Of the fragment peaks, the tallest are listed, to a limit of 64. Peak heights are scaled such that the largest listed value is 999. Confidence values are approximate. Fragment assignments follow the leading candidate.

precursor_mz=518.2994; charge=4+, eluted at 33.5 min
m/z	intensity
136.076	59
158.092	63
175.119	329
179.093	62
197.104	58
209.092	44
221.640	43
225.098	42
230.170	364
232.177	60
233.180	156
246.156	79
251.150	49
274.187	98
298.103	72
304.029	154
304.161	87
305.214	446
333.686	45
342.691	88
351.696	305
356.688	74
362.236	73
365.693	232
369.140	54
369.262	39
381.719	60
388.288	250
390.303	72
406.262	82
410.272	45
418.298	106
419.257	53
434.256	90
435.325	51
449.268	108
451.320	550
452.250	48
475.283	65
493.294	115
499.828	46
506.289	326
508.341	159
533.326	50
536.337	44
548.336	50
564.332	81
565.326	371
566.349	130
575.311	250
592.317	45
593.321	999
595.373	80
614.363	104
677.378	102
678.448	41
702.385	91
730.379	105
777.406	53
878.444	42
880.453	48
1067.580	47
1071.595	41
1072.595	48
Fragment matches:
ion	m/z
y1 +K[TMTpro]	451.32
y2 +D	566.35
y3^2 +K[TMTpro]	499.83
y5^2 +ND	614.36
y7^3 +HL	493.29
b1 +[TMTpro]-G	362.24
b2 +S	449.27
b3 +G	506.29
b4 +S	593.32
b5 +H	730.38
b5^2	365.69
y2-H2O	548.34
b4-H2O	575.31
b5-H2O^2	356.69
a4	565.33
a5	702.39
int NDK[TMTpro]D	777.41
whole tag	305.21
Sequences that fit:
  [TMTpro]-GSGSHLNDK[TMTpro]DK[TMTpro], 0.99
Calculated mass: 2069.1687 Da
Precursor error: -0.1 ppm
Share of listed intensity explained: 50%
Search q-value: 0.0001
Protein match: Basigin (Bsg, P26453)
Location: 370-380
Protein's organism: Rattus norvegicus

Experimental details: Species of origin: Rattus norvegicus. Male Wistar rats were fed the direct thyroid toxicant propylthiouracil or the indirect toxicant phenytoin at two doses for 2 or 4 weeks, or 4 weeks plus 2 weeks recovery, with vehicle-diet controls, to study thyroid toxicity by multi-omics. Liver and thyroid proteomes were measured in TMTpro 16-plex mixes, each combining treatment groups, controls and a pooled reference. The runs here are the two fractions of one liver TMT mix. Tissue lysed in RIPA buffer with inhibitors; SP3 digestion with trypsin; TMTpro 16-plex labelling; two fractions; nano-LC (UltiMate 3000, NanoMate ESI) on Q Exactive HF, top-15 data-dependent acquisition. The sample: strain: Wistar (RjHan:WI), male; material: liver; fraction: 2. The peptides come from proteins digested with trypsin. Instrument and fragmentation method: Q Exactive HF, HCD.